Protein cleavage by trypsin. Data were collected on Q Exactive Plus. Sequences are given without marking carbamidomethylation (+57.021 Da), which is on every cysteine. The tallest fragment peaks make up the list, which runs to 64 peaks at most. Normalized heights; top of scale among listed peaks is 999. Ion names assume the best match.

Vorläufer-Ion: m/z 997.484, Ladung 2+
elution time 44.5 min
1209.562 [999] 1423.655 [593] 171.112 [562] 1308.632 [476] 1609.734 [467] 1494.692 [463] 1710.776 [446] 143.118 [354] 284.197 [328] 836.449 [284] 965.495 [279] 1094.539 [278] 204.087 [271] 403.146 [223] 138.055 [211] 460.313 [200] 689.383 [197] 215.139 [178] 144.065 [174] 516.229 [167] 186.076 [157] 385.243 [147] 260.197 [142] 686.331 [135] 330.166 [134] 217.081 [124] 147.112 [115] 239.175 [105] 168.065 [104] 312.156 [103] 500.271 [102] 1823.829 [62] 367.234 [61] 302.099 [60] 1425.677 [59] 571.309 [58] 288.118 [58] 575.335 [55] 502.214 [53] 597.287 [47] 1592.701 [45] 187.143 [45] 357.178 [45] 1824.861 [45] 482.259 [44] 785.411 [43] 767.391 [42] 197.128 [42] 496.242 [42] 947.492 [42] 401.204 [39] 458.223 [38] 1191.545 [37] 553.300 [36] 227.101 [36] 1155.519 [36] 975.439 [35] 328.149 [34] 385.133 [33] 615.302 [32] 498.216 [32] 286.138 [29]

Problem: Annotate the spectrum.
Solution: 1209.562 -> y10, 1423.655 -> y12, 171.112 -> b2, 1308.632 -> y11, 1609.734 -> y14, 1494.692 -> y13, 1710.776 -> y15, 143.118 -> a2, 284.197 -> b3, 836.449 -> y7, 965.495 -> y8, 1094.539 -> y9, 403.146 -> internal-TDAD, 460.313 -> y4, 689.383 -> y6, 215.139 -> internal-LT, 385.243 -> b4, 260.197 -> y2, 686.331 -> b7, 330.166 -> internal-LTD, 217.081 -> internal-TD, 147.112 -> y1, 312.156 -> internal-LTD-H2O, 500.271 -> b5, 367.234 -> b4-H2O, 302.099 -> internal-DAD, 571.309 -> b6, 288.118 -> internal-TDA, 575.335 -> y5, 1592.701 -> y14-NH3, 187.143 -> internal-LT-CO, 482.259 -> b5-H2O, 785.411 -> b8, 767.391 -> b8-H2O, 197.128 -> internal-LT-H2O, 947.492 -> y8-H2O, 401.204 -> internal-LTDA, 1191.545 -> y10-H2O, 553.300 -> b6-H2O, 286.138 -> internal-ADV

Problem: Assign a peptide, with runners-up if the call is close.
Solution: {"AVLTDADVDEEFNDSLLK": "99%"}

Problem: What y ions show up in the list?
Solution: y1, y2, y4, y5, y6, y7, y8, y9, y10, y11, y12, y13, y14 and y15.

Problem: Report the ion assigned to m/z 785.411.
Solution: m/z 785.411, ion b8, the first 8 residues (AVLTDADV), charge 1+.